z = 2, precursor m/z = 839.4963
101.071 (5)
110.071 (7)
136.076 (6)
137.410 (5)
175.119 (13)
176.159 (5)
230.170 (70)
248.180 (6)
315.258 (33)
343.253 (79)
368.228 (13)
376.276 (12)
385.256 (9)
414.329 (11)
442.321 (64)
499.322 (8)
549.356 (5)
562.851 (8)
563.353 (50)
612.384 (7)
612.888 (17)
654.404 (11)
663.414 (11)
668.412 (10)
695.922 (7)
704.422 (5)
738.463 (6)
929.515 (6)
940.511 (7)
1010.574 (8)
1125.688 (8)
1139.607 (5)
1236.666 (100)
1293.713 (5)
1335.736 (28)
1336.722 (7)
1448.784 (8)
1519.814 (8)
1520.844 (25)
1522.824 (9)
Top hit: [+229.1629]-IVPAQTGNPSVPIR, probability 99%
Modifications: a TMT 6/10/11-plex tag on the N-terminus | Elemental formula: C72[13C]4H129N20[15N]O21 | Calculated monoisotopic mass: 1676.9776 Da | Cleavages seen: 7 of 13 | Precursor neutral mass: 1676.978 Da | Residues whose order the peaks leave open: A4-Q5, T6-N8, P9-V11, P12-I13
Ion assignments:
175.119,y1
385.256,y3
668.412,y6
940.511,y9
1139.607,y11
1236.666,y12
1335.736,y13
343.253,b1
442.321,b2
738.463,b5
1010.574,b8
1293.713,b11
368.228,y3-NH3
315.258,a1
414.329,a2
101.071,immonium Q
230.170,intact tag

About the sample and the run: The material is from Gallus gallus. Sample details: strain: specific-pathogen-free chicken; material: bursa of Fabricius; fraction: 5. Protease used: trypsin. The fragmentation method was HCD, and the measurements were made on Q Exactive Plus.